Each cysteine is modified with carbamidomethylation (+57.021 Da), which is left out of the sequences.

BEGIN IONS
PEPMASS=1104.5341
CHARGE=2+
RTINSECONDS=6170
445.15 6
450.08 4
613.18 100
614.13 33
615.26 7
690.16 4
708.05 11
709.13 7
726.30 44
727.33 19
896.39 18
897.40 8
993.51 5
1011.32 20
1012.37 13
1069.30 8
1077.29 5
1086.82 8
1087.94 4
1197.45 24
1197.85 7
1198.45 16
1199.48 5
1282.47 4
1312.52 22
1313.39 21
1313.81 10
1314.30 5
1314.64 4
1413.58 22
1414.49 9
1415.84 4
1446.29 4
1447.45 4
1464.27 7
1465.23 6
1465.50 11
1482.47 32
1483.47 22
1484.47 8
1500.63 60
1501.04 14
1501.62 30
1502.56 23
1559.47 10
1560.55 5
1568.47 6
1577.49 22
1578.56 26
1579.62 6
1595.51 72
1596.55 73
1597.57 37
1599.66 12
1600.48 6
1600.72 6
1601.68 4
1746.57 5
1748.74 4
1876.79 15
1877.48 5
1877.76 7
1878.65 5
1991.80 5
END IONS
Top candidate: AECTFVSTDWDGIIPALNAK
How sure: very high
Calculated mass: 2207.0569 Da
Precursor error: -1.5 ppm
Explained intensity: 71%
Precursor neutral mass: 2207.054 Da
Stretches of unproven order: E2-F5, W10-D11, G12-I13, P15-A16, N18-K20
Interpreted peaks: {"y4+": 445.15, "y6+ +PA": 613.18, "y7+ +I": 726.30, "y9+ +GI": 896.39, "y11+ +WD": 1197.45, "y12+ +D": 1312.52, "y13+ +T": 1413.58, "y14+ +S": 1500.63, "y15+ +V": 1599.66, "y19++": 1069.30, "b6+": 708.05, "b9+ +STD": 1011.32, "b13+": 1482.47, "b14+ +I": 1595.51, "b17+ +PAL": 1876.79, "y10-H2O+": 993.51, "b6-H2O+": 690.16, "b14-H2O+": 1577.49, "b14-NH3+": 1578.56, "y6+ isotope": 614.13, "y7+ isotope": 727.33, "y9+ isotope": 897.40, "b9+ isotope": 1012.37, "y12+ isotope": 1313.39, "y13+ isotope": 1414.49, "b13+ isotope": 1483.47, "b14-NH3+ isotope": 1579.62, "b14+ isotope": 1596.55, "y15+ isotope": 1600.48}

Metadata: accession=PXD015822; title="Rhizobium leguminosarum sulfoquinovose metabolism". Species sampled: Rhizobium cf. leguminosarum. Proteins were subjected to digestion with trypsin. Instrument and fragmentation method: LTQ Orbitrap Elite, CID. Fragments were measured at unit resolution, so match them within 0.5 m/z.